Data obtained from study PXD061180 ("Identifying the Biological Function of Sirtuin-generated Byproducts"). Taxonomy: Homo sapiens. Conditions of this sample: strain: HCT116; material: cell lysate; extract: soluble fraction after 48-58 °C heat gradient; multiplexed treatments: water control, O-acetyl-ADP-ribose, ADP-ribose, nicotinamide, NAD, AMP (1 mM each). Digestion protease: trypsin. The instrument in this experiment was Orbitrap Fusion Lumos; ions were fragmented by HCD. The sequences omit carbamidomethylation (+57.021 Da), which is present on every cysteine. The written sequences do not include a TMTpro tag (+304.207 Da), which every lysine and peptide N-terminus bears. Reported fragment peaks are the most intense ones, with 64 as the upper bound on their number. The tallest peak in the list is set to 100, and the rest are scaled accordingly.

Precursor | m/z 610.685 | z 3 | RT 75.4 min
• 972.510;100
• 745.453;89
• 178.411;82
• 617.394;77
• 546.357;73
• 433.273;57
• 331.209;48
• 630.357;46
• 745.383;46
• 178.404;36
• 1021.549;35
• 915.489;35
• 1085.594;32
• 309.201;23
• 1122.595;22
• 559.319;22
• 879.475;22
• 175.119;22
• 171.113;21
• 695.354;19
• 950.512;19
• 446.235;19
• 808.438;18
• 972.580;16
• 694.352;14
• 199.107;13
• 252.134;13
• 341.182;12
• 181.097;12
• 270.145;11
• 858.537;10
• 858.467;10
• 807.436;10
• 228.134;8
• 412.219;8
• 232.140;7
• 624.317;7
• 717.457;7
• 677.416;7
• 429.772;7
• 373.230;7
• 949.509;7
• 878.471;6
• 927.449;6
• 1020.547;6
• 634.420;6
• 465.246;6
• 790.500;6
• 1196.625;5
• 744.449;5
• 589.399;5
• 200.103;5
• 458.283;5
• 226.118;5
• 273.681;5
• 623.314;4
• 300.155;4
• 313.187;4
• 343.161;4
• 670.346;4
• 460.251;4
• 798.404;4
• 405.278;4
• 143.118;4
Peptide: QLAQLGGLDALDVGR
Confidence in the match: very strong, 99%
Elemental formula: C73[13C]7H137N21[15N]2O25
Calculated mass: 1829.0332 Da
Protein: ADP-ribosylhydrolase ARH1 (ADPRH, P54922)
Measured neutral mass: 1829.033 Da
Residues whose order the peaks leave open: none
Peak identities:
• 972.510;100 (y10)
• 745.453;89 (b4)
• 178.411;82 (unknown)
• 617.394;77 (b3)
• 546.357;73 (b2)
• 433.273;57 (b1)
• 331.209;48 (y3)
• 630.357;46 (y6)
• 745.383;46 (y7)
• 178.404;36 (unknown)
• 1021.549;35 (unknown)
• 915.489;35 (y9)
• 1085.594;32 (y11)
• 309.201;23 (unknown)
• 1122.595;22 (unknown)
• 559.319;22 (y5)
• 879.475;22 (unknown)
• 175.119;22 (y1)
• 171.113;21 (int LG)
• 695.354;19 (unknown)
• 950.512;19 (unknown)
• 446.235;19 (y4)
• 808.438;18 (unknown)
• 972.580;16 (b7)
• 694.352;14 (unknown)
• 199.107;13 (unknown)
• 252.134;13 (unknown)
• 341.182;12 (unknown)
• 181.097;12 (unknown)
• 270.145;11 (unknown)
• 858.537;10 (b5)
• 858.467;10 (y8)
• 807.436;10 (unknown)
• 228.134;8 (int LGG)
• 412.219;8 (unknown)
• 232.140;7 (y2)
• 624.317;7 (unknown)
• 717.457;7 (a4)
• 677.416;7 (unknown)
• 429.772;7 (unknown)
• 373.230;7 (unknown)
• 949.509;7 (unknown)
• 878.471;6 (unknown)
• 927.449;6 (unknown)
• 1020.547;6 (unknown)
• 634.420;6 (unknown)
• 465.246;6 (unknown)
• 790.500;6 (unknown)
• 1196.625;5 (y12-NH3)
• 744.449;5 (unknown)
• 589.399;5 (a3)
• 200.103;5 (int AQ)
• 458.283;5 (unknown)
• 226.118;5 (unknown)
• 273.681;5 (unknown)
• 623.314;4 (unknown)
• 300.155;4 (int LDA)
• 313.187;4 (int LAQ)
• 343.161;4 (int GGLD)
• 670.346;4 (unknown)
• 460.251;4 (unknown)
• 798.404;4 (unknown)
• 405.278;4 (a1)
• 143.118;4 (int LG-CO)